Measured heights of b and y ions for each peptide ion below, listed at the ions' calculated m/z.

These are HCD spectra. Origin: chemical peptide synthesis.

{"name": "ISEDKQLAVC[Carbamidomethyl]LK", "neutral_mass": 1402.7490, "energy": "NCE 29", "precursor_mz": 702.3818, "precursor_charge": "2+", "moz": [147.113,201.123,260.197,330.166,420.228,443.237,445.193,480.289,492.772,519.296,537.802,572.787,573.288,590.333,602.324,645.840,701.346,703.417,814.430,831.476,885.468,959.571,984.536,1074.598,1144.567,1203.640,1257.651,1290.672], "intensity": [151,130,174,29,439,10,141,146,26,221,168,27,86,328,215,1000,199,407,232,386,135,183,187,162,118,113,67,103], "ion": ["y1","b2","y2","b3","y3","b8++","b4","y8++","b9++","y4","y9++","b10++","b5","y5","y10++","y11++","b6","y6","b7","y7","b8","y8","b9","y9","b10","y10","b11","y11"]}

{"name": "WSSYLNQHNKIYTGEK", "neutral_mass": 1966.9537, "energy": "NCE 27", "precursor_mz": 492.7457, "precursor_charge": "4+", "moz": [147.113,274.119,276.155,333.177,361.151,419.737,420.204,434.225,444.562,476.759,482.256,536.611,545.288,565.621,594.632,597.288,607.957,609.317,666.339,722.881,804.412,847.928], "intensity": [499,254,313,102,62,55,213,381,81,177,168,482,313,766,1000,587,273,193,838,739,400,103], "ion": ["y1","b2","y2","y3","b3","y7++","b10+++","y4","y11+++","y8++","y12+++","y13+++","y9++","y14+++","y15+++","y5","b15+++","y10++","y11++","y12++","y13++","y14++"]}

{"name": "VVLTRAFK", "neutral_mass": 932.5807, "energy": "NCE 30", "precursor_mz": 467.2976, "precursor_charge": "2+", "moz": [147.113,199.144,294.181,368.229,417.763,521.319,622.367,735.451,787.482,834.520], "intensity": [415,350,55,99,222,67,381,1000,68,223], "ion": ["y1","b2","y2","y6++","y7++","y4","y5","y6","b7","y7"]}

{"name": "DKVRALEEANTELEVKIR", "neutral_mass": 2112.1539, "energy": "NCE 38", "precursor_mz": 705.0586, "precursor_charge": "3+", "moz": [175.119,244.129,258.187,288.203,322.708,342.214,343.198,379.250,406.735,416.298,471.256,494.295,506.775,515.366,551.317,563.796,570.336,614.320,644.409,678.841,683.420,757.493,812.462,885.989,886.536,935.523,941.505,987.583,1012.542,1101.626,1126.585,1172.663,1356.675], "intensity": [651,72,22,233,19,53,36,104,99,368,135,51,135,744,27,105,97,60,899,27,139,1000,316,25,487,47,397,281,254,143,151,51,38], "ion": ["y1","b2","y4++","y2","y5++","b6++","b3","y6++","b7++","y3","b8++","y8++","b9++","y4","y9++","b10++","b5","b11++","y5","b12++","b6","y6","b7","y15++","y7","y16++","b8","y8","b9","y9","b10","y10","b12"]}

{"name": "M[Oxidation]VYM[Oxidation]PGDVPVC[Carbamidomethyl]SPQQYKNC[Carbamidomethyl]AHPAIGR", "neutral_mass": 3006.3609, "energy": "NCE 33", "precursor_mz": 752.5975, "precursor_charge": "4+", "moz": [175.119,232.140,247.111,325.690,345.224,410.174,416.262,513.314,557.210,562.293,643.825,650.373,695.004,707.854,721.410,820.410,826.311,863.926,881.441,925.379,943.941,993.475,995.484,1042.002,1123.579,1286.642], "intensity": [228,176,287,36,64,467,80,1000,139,56,43,211,50,43,100,187,53,61,138,51,99,52,164,93,133,78], "ion": ["y1","y2","b2","y6++","y3","b3","y4","y5","b4","y10++","y11++","y6","y18+++","y12++","y7","y14++","b7","y15++","y8","b8","y16++","y17++","y9","y18++","y10","y11"]}

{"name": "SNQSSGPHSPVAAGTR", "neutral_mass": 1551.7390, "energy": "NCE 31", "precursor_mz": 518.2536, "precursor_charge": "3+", "moz": [175.119,202.082,238.135,330.141,333.188,336.195,404.225,448.241,475.262,496.767,525.278,561.226,568.794,574.331,612.310,671.383,676.339,733.361,758.416], "intensity": [97,238,23,65,92,77,92,45,266,99,162,108,399,45,1000,331,403,64,144], "ion": ["y1","b2","y5++","b3","y3","y7++","y4","y9++","y5","y10++","y11++","b6","y12++","y6","y13++","y7","y14++","y15++","y8"]}

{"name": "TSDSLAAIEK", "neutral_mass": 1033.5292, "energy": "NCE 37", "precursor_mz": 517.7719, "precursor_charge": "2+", "moz": [147.113,189.087,276.155,389.239,460.277,531.314,644.398,731.430,846.457,933.489], "intensity": [1000,770,715,660,529,834,382,733,743,400], "ion": ["y1","b2","y2","y3","y4","y5","y6","y7","y8","y9"]}

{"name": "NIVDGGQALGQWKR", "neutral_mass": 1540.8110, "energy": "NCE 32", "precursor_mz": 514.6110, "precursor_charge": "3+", "moz": [175.119,228.134,303.214,327.203,337.690,394.232,429.751,442.230,489.293,493.780,499.251,522.291,550.802,608.315,617.352,657.849,674.373,684.357,787.457,858.494,986.553,1043.574,1100.596,1215.623], "intensity": [264,299,91,46,31,26,55,11,114,46,11,79,482,556,73,1000,626,12,427,360,38,27,74,43], "ion": ["y1","b2","y2","b3","y5++","y6++","y7++","b4","y3","y8++","b5","y9++","y10++","y11++","y4","y12++","y5","b13++","y6","y7","y8","y9","y10","y11"]}

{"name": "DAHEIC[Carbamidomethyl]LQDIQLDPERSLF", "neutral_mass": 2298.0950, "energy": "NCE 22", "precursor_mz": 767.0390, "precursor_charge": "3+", "moz": [166.086,279.170,366.202,374.703,420.189,432.217,453.173,484.219,488.759,522.303,541.732,552.788,566.257,598.274,609.330,651.346,662.304,718.846,726.288,748.399,776.359,839.372,863.426,967.430,976.510,1010.973,1067.515,1082.457,1104.568,1195.541,1323.600], "intensity": [711,67,24,272,48,62,33,149,92,47,809,115,117,570,77,31,645,560,101,1000,281,160,726,336,444,479,487,411,327,227,75], "ion": ["y1","y2","y3","y6++","b7++","y7++","b4","b8++","y8++","y4","b9++","y9++","b5","b10++","y10++","y5","b11++","b12++","b6","y6","b13++","b7","y7","b8","y8","b17++","b18++","b9","y9","b10","b11"]}